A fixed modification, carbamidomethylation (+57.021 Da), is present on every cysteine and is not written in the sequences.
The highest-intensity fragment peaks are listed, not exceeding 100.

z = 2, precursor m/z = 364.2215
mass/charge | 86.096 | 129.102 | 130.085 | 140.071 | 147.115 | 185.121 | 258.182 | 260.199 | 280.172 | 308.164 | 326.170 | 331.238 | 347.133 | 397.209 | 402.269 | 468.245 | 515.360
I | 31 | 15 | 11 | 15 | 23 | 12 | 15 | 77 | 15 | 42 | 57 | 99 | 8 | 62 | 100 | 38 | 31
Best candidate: LDPAAIK
Conf.: likely, 75%
Competing matches: nothing close
Peak assignments: 402.27 -> y4, 331.24 -> y3, 260.20 -> y2, 397.21 -> b4, 326.17 -> b3, 308.16 -> b3-H2O, 468.25 -> b5, 86.10 -> imm(L/I), 147.12 -> y1, 129.10 -> y1-H2O, 130.09 -> y1-NH3

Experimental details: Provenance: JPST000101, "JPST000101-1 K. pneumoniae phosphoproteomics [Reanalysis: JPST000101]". The analysed material came from Klebsiella pneumoniae. Sample conditions: extract: phosphopeptide enrichment. The peptides come from proteins digested with trypsin. The measurements were made on TripleTOF 5600.